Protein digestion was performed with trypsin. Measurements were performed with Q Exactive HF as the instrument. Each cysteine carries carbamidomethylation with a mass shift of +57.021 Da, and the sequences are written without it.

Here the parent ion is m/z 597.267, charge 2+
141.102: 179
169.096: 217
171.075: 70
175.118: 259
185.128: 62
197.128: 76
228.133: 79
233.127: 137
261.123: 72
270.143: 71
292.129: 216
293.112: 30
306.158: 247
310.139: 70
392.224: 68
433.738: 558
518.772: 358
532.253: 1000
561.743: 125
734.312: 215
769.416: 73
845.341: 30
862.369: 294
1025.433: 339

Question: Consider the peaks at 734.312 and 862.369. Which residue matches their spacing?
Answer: Gap of 128.057 observed, consistent with residue mass 128.059 for glutamine (Q).

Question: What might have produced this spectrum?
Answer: APYQSDPEMR
Assignment confidence: 99%
Other possibilities: none in contention

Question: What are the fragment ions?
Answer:
ion	m/z
a2	141.102
b2	169.096
y1	175.118
internal-PY-CO	233.127
internal-PY	261.123
internal-YQ	292.129
y2	306.158
y4	532.253
y9 2+	561.743
y6	734.312
y7-NH3	845.341
y7	862.369
y8	1025.433

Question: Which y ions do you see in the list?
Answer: y1, y2, y4, y6, y7, y8 and y9.

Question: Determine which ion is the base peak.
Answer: Peak m/z 532.253 -> y4: the last 4 residues (PEMR), charge 1+.

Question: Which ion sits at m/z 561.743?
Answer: The ion y9 2+ accounts for m/z 561.743: the last 9 residues (PYQSDPEMR), charge 2+.

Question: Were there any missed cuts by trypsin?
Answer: Missed cleavages: none.